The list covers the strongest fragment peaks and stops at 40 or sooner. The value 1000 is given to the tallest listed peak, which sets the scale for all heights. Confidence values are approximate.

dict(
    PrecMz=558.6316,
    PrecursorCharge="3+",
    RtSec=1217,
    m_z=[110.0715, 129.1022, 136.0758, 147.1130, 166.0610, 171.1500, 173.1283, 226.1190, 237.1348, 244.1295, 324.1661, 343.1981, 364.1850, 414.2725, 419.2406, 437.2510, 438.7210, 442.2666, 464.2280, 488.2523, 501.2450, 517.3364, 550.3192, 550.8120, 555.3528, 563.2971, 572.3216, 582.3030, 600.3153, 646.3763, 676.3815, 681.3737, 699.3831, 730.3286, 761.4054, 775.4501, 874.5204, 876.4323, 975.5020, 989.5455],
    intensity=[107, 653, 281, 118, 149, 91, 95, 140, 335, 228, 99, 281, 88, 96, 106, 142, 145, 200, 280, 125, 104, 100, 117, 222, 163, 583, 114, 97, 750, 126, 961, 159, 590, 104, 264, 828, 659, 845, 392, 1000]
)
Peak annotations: 110.0715: Imm-H | 129.1022: y1-H2O+ | 136.0758: Imm-Y | 147.1130: y1+ | 237.1348: b2+ | 324.1661: b3+ | 364.1850: internal SIY | 419.2406: b4-H2O+ | 437.2510: b4+ | 438.7210: y7++ | 488.2523: y8++ | 501.2450: internal HSIY | 517.3364: y4+ | 572.3216: a5+ | 582.3030: b5-H2O+ | 600.3153: b5+ | 646.3763: y5+ | 681.3737: b6-H2O+ | 699.3831: b6+ | 761.4054: y6+ | 876.4323: y7+ | 975.5020: y8+
Best hit: VHSIYVVDDEEKLK
P(correct): 99%
Modifications: none
Formula: C75H120N18O25
Theoretical neutral mass: 1672.8672 Da
Precursor mass error: +3.4 ppm
Backbone bonds with an ion: 10 of 13
Source protein: Magnesium transporter MgtE (Celly_1763, F0RBG5)
Protein's organism: Cellulophaga lytica
Precursor neutral mass: 1672.873 Da

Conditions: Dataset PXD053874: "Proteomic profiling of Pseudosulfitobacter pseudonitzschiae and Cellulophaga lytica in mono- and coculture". Species listed for the study: Cellulophaga lytica and Pseudosulfitobacter pseudonitzschiae. Recorded for this sample: material: cells from agar colonies; medium: RMAR agar (1.2% agar). The protein sample was treated with trypsin for digestion. The instrument in this experiment was Orbitrap Exploris 480; ions were fragmented by HCD.